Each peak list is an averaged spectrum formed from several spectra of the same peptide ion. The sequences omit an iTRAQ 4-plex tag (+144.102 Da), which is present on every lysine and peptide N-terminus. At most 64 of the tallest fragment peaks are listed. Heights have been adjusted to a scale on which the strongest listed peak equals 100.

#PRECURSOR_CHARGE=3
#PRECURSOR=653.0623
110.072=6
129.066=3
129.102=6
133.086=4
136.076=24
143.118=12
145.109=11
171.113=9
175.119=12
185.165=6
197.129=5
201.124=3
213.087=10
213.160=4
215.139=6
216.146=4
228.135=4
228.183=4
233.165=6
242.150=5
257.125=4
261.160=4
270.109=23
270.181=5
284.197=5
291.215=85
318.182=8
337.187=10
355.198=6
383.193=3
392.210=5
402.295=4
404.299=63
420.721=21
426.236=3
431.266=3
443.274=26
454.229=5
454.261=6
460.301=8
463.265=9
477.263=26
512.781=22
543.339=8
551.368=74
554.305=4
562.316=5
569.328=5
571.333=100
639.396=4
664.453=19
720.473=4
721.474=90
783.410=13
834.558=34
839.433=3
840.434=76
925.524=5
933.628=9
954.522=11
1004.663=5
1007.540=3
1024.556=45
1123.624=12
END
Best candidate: AVQQPDGLAVLGIFLK
Certainty: 99%
Other possibilities: none
Modified residues: only the fixed ones
Formula: C86[13C]6H153N21[15N]2O23
Calculated monoisotopic mass: 1956.1652 Da
Intensity explained: 77%
Order not fixed by the main ion series: V2-Q3, P5-D6
Labelled peaks: 143.118 is GL-CO internal | 145.109 is whole tag | 171.113 is GL internal | 185.165 is VL-CO internal | 213.087 is PD internal | 213.160 is VL internal | 216.146 is b1 | 228.135 is VQ internal | 233.165 is IF-CO internal | 242.150 is GLA internal | 257.125 is QQ internal | 261.160 is IF internal | 270.109 is PDG internal | 270.181 is VLG internal | 284.197 is LAV internal | 291.215 is y1 | 318.182 is GIF internal | 383.193 is PDGL internal | 404.299 is y2 | 431.266 is LGIF internal | 443.274 is b3 | 454.229 is PDGLA internal | 543.339 is a4 | 551.368 is y3 | 554.305 is b4-NH3 | 571.333 is b4 | 664.453 is y4 | 721.474 is y5 | 783.410 is b6 | 834.558 is y6 | 840.434 is b7 | 933.628 is y7 | 1004.663 is y8 | 1024.556 is b9 | 1123.624 is b10

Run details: The biological source of the sample is Plasmodium falciparum. The fragments were produced by HCD.